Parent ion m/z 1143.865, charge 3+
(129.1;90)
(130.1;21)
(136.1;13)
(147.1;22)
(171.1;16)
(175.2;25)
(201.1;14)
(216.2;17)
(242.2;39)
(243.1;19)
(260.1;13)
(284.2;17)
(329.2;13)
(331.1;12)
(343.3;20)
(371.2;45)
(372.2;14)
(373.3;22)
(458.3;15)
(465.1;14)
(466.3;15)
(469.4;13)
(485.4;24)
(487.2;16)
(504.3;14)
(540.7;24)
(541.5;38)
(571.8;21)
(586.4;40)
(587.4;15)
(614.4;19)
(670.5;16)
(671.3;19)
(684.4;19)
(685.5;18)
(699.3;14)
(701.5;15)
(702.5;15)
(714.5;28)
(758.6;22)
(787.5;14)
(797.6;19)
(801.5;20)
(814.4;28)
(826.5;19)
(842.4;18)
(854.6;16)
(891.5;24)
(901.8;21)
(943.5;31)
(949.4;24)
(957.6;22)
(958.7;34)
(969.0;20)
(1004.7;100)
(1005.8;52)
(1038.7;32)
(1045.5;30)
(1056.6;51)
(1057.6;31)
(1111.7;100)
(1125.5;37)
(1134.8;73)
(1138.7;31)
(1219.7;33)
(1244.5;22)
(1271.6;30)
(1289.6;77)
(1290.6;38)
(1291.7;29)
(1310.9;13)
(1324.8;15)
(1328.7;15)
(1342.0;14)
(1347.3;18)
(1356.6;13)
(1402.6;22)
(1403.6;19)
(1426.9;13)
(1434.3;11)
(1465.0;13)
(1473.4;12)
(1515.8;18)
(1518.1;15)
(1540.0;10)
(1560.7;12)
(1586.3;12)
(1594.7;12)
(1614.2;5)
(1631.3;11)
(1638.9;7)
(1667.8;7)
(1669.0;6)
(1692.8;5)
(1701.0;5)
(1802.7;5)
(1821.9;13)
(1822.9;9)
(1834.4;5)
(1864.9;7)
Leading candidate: LKTAAEAEEILENTNGDDLIEDDEMEGISHK
Match confidence: 0.99
Modified residues: none; Theoretical neutral mass: 3428.5777 Da; Bonds covered: 17 of 30; Protein: HEAT repeat-containing protein 3 (HEATR3, Q7Z4Q2); Position in protein: 303-333; Measured neutral mass: 3428.573 Da; Order not fixed by the main ion series: L1-K2, A7-E9, L11-N15, G16-D18, E21-D22, D23-E24, G27-I28
Identified fragments: 147.1 is y1 +K | 284.2 is y2 +H | 371.2 is y3 +S | 541.5 is y5 +GI | 670.5 is y6 +E | 801.5 is y7 +M | 1045.5 is y9 +DE | 1289.6 is y11 +ED | 1402.6 is y12 +I | 1515.8 is y13 +L | 758.6 is y13^2 | 1802.7 is y16 +GDD | 1244.5 is y22^2 | 1473.4 is y26^2 | 1594.7 is y29^2 +TAA | 242.2 is b2 +LK | 343.3 is b3 +T | 485.4 is b5 +AA | 614.4 is b6 +E | 943.5 is b9 +AEE | 1056.6 is b10 +I | 129.1 is y1-18 | 466.3 is y4-18 | 1271.6 is y11-18 | 1667.8 is b16-17 | 891.5 is b17-18^2 | 586.4 is a6 | 814.4 is b8 or b15^2 | 372.2 is y3 13C | 1057.6 is b10 13C | 1290.6 is y11 13C | 1403.6 is y12 13C | 1669.0 is b16-17 13C

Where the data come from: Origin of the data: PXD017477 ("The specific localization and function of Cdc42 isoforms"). Sample species: Homo sapiens. Sample details: strain: HEK; material: cell lysate; extract: GFP-Trap immunoprecipitation, on-bead trypsin/LysC digest; time: 2 days after transfection. Digestion of the proteins employed trypsin. Tandem mass spectra were obtained on Orbitrap Fusion by means of HCD fragmentation. MS2 resolution: low (0.5 m/z tolerance).